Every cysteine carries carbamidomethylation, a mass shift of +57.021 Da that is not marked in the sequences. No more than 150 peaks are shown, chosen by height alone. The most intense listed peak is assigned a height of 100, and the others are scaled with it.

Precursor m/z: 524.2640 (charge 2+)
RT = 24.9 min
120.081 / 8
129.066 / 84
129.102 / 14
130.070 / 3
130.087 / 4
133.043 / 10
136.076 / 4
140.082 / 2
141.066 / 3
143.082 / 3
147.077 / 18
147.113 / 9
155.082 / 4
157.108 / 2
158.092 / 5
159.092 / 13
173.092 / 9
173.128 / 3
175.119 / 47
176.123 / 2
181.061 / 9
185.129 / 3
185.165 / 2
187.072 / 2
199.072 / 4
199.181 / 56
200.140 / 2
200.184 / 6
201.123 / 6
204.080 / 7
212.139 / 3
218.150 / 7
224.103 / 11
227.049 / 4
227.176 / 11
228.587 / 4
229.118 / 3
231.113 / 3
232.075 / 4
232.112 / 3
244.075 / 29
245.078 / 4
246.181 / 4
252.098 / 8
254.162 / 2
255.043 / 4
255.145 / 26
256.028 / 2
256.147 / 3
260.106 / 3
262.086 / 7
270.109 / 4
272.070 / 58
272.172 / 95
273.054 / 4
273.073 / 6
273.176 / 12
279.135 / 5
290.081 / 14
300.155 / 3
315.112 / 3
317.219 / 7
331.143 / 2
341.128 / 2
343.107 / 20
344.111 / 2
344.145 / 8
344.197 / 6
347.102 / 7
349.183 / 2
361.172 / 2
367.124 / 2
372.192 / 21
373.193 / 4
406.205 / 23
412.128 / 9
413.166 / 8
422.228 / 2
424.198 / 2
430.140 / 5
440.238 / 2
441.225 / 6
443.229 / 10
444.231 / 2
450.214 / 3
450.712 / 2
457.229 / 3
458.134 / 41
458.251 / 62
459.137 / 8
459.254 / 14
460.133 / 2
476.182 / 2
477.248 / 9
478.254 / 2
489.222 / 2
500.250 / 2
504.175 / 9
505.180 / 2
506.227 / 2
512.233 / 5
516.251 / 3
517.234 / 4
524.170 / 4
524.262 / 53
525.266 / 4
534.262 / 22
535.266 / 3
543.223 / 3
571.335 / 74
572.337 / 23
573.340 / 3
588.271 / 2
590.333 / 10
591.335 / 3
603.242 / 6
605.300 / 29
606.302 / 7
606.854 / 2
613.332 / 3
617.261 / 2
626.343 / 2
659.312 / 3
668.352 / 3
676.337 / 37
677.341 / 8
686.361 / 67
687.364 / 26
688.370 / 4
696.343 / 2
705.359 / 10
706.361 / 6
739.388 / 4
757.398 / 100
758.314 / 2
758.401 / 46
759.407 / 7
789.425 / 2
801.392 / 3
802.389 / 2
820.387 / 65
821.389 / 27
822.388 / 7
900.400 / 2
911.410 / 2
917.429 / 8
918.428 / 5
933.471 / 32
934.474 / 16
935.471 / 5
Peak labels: 175.119 y1 +R; 349.183 y3 +SS; 406.205 y4 +G; 534.262 y5 +Q; 605.300 y6 +A; 676.337 y7 +A; 789.425 y8 +I; 372.192 b3 +[Gln->pyro-Glu]-QFI; 443.229 b4 +A; 157.108 y1-18; 158.092 y1-17; 516.251 y5-18; 517.234 y5-17; 588.271 y6-17; 659.312 y7-17; 231.113 a2; 344.197 a3; 524.262 prec^2+; 120.081 imm(F); 176.123 y1 13C; 373.193 b3 13C; 444.231 b4 13C; 535.266 y5 13C; 606.302 y6 13C; 677.341 y7 13C
Leading candidate: [Gln->pyro-Glu]-QFIAAQGSSR
Reliability: 0.99
PTMs: cyclisation to pyroglutamate on the N-terminus; Molecular formula: C45H70N14O15; Mass error: -1.0 ppm; Source protein: Bifunctional glutamate/proline--tRNA ligase (EPRS1, P07814); Location: 473-482; Organism: Homo sapiens; Residues the ladder does not order: Q1-F2
Likely also present: ILDDICVAK (2+, m/z 523.78): 147.113 y1; 218.150 y2; 227.176 b2; 317.219 y3; 457.229 b4; 477.248 y4; 590.333 y5; 705.359 y6; 820.387 y7; 933.471 y8

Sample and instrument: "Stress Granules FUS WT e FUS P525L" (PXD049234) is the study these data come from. Source species: Homo sapiens. Recorded for this sample: material: stress granule immunoprecipitate; genotype: FUS wild type; treatment: anti-GFP pull-down (GFP-G3BP1); stress: sodium arsenite 0.5 mM. The proteins had been digested by trypsin. Precursors were fragmented using HCD; instrument: Orbitrap Exploris 480.